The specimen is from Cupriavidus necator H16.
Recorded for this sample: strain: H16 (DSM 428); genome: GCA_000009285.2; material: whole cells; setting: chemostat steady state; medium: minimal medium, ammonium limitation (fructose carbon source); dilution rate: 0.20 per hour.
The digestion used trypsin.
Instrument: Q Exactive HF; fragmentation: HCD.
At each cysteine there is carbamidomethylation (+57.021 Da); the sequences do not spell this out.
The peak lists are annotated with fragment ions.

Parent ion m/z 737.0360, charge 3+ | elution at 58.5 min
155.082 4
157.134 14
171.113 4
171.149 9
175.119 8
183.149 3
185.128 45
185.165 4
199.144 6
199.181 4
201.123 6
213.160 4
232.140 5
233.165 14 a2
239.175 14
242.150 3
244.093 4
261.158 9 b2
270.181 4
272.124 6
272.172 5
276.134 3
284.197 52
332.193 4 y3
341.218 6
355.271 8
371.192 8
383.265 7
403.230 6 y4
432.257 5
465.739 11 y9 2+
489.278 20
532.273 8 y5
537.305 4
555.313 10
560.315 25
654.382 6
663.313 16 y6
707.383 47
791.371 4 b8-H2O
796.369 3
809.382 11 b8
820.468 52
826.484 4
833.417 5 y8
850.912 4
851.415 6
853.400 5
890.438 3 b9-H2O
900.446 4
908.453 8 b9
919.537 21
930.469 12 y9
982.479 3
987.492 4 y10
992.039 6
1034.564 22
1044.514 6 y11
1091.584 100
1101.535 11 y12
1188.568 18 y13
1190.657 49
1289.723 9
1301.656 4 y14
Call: LFSDAGFAVISGGGPGIMEAANK
Confidence: confident
Molecular formula: C98H153N25O31S; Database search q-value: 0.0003; Neutral mass: 2208.086 Da
Probable second peptide in the scan: LAVVGDVLFAGSIGR (2+, m/z 737.42): 175.119 = y1, 185.128 = b2, 232.140 = y2, 284.197 = b3, 383.265 = b4, 432.257 = y4, 489.278 = y5, 555.313 = b6, 560.315 = y6, 654.382 = b7, 707.383 = y7, 820.468 = y8, 919.537 = y9, 1034.564 = y10, 1091.584 = y11, 1190.657 = y12, 1289.723 = y13